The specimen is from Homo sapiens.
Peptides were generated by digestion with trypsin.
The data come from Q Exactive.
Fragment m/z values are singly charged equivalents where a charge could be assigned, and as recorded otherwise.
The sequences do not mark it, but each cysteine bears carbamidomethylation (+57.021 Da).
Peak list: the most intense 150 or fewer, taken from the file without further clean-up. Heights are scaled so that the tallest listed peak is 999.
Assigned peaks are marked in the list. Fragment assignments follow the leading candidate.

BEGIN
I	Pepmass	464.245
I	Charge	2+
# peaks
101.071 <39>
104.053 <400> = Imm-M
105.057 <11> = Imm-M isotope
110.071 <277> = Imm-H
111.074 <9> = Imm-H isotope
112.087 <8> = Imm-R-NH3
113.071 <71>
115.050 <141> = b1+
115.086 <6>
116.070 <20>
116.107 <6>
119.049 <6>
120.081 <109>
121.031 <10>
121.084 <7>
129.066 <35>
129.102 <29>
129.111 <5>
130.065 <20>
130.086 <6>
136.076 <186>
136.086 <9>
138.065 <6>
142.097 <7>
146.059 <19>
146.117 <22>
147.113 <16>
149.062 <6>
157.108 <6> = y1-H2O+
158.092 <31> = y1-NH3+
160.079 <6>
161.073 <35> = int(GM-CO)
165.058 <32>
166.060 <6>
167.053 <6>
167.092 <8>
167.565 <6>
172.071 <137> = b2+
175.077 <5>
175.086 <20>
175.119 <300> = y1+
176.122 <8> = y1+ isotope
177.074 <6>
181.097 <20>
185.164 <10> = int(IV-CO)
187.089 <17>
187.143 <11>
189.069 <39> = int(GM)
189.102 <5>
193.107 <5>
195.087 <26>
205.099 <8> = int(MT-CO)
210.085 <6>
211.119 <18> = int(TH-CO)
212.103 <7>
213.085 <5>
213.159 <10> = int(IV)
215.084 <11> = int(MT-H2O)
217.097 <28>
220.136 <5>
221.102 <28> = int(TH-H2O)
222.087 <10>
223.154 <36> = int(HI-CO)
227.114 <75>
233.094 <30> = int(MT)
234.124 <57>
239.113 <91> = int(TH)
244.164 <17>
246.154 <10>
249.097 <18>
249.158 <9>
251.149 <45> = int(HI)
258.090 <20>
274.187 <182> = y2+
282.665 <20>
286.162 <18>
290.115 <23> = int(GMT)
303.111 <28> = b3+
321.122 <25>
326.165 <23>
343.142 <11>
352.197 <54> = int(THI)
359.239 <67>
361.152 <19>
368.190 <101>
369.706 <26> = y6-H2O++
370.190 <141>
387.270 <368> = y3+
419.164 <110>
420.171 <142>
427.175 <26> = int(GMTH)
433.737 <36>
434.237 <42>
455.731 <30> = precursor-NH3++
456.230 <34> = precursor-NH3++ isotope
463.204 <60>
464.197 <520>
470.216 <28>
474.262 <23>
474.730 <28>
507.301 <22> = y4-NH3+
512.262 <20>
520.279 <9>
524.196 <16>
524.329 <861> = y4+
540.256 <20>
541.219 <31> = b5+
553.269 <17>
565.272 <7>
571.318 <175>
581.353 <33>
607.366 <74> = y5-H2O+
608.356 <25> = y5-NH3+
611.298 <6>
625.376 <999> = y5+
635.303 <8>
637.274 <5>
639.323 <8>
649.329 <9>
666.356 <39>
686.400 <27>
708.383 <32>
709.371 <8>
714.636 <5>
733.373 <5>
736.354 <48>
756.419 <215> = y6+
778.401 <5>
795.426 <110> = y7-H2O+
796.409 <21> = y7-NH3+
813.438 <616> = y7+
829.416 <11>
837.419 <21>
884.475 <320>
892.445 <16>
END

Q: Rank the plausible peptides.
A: (carb)-AGMTHIVR (fairly high)

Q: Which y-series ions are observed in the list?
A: y1, y2, y3, y4, y5, y6 and y7.

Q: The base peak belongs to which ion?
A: At m/z 625.376: y5+, corresponding to the last 5 residues (THIVR), charge 1+.